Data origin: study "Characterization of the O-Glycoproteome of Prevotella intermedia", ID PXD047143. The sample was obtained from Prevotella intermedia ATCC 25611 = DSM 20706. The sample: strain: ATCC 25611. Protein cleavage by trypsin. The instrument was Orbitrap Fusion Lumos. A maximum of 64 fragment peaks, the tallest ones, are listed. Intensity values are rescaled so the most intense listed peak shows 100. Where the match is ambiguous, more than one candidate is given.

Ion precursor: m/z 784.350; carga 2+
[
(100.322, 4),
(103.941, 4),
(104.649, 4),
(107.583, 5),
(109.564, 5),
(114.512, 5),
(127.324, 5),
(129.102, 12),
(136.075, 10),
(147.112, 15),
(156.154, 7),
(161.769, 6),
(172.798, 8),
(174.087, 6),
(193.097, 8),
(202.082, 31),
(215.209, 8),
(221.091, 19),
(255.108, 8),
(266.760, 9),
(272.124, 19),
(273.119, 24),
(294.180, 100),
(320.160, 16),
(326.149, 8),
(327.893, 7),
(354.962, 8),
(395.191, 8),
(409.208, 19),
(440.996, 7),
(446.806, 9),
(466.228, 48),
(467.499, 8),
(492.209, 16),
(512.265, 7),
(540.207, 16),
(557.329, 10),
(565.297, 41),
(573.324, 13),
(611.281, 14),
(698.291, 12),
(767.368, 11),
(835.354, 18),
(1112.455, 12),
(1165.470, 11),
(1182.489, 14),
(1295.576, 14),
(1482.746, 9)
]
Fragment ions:
mz,ion
147.112,y1
698.291,y5
835.354,y6
1182.489,y9
1295.576,y10
202.082,b2
273.119,b3
129.102,y1-18
1165.470,y9-17
255.108,b3-18
174.087,a2
136.075,imm(Y)
Best candidate: NSALAEFHC(cam)YNNK (99%)
Modified residues: carbamidomethylation on C9
Molecular formula: C67H98N20O22S
Share of listed intensity explained: 26%
Bonds covered: 6 of 12
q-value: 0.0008
Measured neutral mass: 1566.685 Da
Residues the ladder does not order: N1-S2, A5-F7, C9-N12